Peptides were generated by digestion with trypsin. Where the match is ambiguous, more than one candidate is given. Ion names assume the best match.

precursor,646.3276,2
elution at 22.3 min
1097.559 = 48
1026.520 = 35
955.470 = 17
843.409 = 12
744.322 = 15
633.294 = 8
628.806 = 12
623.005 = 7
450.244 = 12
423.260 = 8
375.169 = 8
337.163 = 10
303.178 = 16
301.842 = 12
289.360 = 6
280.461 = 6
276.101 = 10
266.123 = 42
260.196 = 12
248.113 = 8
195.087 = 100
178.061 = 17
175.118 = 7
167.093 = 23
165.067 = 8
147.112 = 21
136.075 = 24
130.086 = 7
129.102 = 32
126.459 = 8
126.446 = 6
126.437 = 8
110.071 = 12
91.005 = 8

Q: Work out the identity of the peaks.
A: y1+ (147.112) | y2+ (260.196) | y3+ (423.260) | y9+ (1026.520) | y10+ (1097.559) | b2+ (195.087) | b3+ (266.123) | b4+ (337.163) | b5+ (450.244) | y1-H2O+ (129.102) | y1-NH3+ (130.086) | b3-H2O+ (248.113) | a2+ (167.093) | internal LC(cam)T (375.169) | imm(H) (110.071) | imm(Y) (136.075)

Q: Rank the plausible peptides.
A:
1) GHAALC(cam)TSAYLK - secure, 99%

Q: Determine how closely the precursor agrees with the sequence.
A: From the calculated m/z, 646.3268, an error of +1.2 ppm follows.

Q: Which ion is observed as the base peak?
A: m/z 195.087 is assigned as b2+, that is, the first 2 residues (GH), charge 1+.